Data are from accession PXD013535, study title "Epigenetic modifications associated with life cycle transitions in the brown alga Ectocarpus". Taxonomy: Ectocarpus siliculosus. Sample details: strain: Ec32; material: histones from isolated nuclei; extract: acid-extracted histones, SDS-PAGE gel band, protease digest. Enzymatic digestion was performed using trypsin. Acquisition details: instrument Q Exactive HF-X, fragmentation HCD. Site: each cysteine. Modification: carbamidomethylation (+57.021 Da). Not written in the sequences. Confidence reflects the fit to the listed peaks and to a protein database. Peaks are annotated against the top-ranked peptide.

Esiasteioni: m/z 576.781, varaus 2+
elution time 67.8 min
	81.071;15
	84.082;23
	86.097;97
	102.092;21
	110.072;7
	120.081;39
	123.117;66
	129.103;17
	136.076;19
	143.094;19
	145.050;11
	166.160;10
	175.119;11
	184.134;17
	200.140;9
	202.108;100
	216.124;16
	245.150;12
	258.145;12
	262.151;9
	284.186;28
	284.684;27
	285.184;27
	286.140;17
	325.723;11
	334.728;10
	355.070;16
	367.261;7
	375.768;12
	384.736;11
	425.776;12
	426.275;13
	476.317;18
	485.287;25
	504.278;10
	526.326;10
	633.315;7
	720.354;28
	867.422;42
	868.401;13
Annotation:
m/z 175.12: y1+
m/z 262.15: y2+
m/z 504.28: y4+
m/z 633.32: y5+
m/z 720.35: y6+
m/z 867.42: y7+
m/z 286.14: b3+
m/z 258.15: a3+
m/z 86.10: immonium L/I
m/z 120.08: immonium F
Rank 1: DGIFSEIESR
Assignment confidence: near certain
Modifications: none
Molecular formula: C49H77N13O19
Monoisotopic mass: 1151.5459 Da
Cleavages seen: 6 of 9
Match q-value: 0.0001
Precursor neutral mass: 1151.547 Da